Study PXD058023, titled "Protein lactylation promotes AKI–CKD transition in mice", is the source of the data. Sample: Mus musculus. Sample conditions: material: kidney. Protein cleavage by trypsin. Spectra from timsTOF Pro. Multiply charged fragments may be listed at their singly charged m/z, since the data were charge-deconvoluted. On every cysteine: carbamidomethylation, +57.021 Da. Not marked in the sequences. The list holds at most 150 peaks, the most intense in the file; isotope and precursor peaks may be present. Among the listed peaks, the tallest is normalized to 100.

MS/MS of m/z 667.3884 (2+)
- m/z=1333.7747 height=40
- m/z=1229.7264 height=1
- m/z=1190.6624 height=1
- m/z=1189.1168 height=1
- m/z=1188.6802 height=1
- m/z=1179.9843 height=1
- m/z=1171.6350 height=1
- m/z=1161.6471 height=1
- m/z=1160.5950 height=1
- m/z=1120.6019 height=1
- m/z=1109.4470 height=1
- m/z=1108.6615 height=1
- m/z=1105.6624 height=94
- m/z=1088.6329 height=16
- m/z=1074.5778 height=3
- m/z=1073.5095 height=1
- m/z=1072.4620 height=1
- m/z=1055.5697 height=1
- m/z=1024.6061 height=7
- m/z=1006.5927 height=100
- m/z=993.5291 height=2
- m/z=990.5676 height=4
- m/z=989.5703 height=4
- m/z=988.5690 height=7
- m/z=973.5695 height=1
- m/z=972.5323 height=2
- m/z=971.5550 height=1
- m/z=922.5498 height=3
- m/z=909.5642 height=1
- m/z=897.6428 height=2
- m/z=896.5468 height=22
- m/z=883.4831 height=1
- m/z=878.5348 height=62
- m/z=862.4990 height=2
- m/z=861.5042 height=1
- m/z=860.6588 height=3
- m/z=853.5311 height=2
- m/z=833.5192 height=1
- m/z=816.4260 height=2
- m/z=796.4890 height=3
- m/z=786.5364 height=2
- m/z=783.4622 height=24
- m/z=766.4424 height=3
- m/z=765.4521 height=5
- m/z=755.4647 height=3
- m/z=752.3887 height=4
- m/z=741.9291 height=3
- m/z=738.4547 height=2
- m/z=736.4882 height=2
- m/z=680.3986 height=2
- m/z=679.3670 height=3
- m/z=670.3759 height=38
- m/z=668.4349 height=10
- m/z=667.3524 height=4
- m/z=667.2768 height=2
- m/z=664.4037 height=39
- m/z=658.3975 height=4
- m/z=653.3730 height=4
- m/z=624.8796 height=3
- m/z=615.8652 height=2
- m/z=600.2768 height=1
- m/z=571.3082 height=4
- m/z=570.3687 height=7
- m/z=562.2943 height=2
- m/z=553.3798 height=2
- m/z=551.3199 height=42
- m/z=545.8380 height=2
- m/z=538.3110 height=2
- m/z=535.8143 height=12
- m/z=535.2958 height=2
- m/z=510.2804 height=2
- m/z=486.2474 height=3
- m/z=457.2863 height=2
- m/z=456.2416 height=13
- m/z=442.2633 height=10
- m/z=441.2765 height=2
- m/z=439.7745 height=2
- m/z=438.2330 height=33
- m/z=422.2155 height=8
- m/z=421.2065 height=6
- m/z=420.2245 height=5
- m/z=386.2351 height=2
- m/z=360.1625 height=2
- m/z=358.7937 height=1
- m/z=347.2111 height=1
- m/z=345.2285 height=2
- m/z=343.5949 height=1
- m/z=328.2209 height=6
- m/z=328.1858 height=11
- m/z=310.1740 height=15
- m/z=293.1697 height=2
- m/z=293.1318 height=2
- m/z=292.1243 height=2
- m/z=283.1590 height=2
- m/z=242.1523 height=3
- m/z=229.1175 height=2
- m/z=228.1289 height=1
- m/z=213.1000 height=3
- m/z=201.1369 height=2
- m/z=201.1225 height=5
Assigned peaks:
* 310.1740 = y2+
* 438.2330 = y3+
* 551.3199 = y4+
* 664.4037 = y5+
* 878.5348 = y6+
* 439.7745 = y6++
* 1006.5927 = y7+
* 1105.6624 = y8+
* 229.1175 = b2+
* 328.1858 = b3+
* 456.2416 = b4+
* 670.3759 = b5+
* 783.4622 = b6+
* 896.5468 = b7+
* 1024.6061 = b8+
* 420.2245 = y3-H2O+
* 421.2065 = y3-NH3+
* 861.5042 = y6-NH3+
* 1088.6329 = y8-NH3+
* 765.4521 = b6-H2O+
* 766.4424 = b6-NH3+
* 201.1225 = a2+
* 755.4647 = a6+
* 1333.7747 = p+
* 242.1523 = LQ internal
* 328.2209 = K[hydroxyisobutyryl]L internal
* 442.2633 = VQK[hydroxyisobutyryl] internal
Suggested sequence: DIVQK[hydroxyisobutyryl]LLQYK
Estimated confidence: 90%
Mods: hydroxyisobutyrylation on K5
Elemental formula: C62H104N14O18
Monoisotopic mass: 1332.7653 Da
Mass error: -2.3 ppm
Intensity explained: 78%
Bonds covered: 7 of 9